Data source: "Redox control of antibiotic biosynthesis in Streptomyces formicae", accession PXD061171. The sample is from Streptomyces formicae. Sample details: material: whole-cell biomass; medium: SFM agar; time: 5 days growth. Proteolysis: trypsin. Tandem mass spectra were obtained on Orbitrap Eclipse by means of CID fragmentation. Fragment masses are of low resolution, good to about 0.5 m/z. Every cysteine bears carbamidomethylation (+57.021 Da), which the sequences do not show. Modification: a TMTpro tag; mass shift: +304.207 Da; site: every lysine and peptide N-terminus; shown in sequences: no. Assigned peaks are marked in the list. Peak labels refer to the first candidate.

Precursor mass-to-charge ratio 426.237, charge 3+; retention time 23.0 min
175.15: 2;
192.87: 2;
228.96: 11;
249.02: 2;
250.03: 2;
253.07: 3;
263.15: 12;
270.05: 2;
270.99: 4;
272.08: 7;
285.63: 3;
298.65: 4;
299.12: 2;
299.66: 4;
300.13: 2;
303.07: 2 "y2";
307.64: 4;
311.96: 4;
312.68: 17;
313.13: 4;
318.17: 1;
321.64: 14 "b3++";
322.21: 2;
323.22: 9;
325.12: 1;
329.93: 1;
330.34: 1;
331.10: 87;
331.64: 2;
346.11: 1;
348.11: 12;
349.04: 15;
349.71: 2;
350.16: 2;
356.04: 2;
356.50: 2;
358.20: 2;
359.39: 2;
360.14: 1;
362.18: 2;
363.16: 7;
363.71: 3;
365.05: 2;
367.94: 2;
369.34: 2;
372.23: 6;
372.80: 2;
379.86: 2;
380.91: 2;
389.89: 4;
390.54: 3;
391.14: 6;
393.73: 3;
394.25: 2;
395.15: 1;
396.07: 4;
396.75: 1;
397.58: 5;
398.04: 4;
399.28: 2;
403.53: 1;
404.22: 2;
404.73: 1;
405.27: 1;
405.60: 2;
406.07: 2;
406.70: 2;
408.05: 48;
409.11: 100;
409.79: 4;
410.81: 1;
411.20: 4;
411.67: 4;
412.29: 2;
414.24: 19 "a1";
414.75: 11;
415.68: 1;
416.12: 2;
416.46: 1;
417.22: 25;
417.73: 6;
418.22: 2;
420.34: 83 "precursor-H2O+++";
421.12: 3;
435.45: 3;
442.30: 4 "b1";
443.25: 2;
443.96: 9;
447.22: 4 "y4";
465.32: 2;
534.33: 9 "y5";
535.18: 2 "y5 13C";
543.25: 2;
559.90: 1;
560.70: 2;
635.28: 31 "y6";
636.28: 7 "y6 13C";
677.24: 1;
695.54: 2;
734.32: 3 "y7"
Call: HTVTSGSQR
P(correct): 99%
Competing matches: -
Molecular formula: C46[13C]7H90N16[15N]2O18
Share of listed intensity explained: 24%
Organism: Streptomyces formicae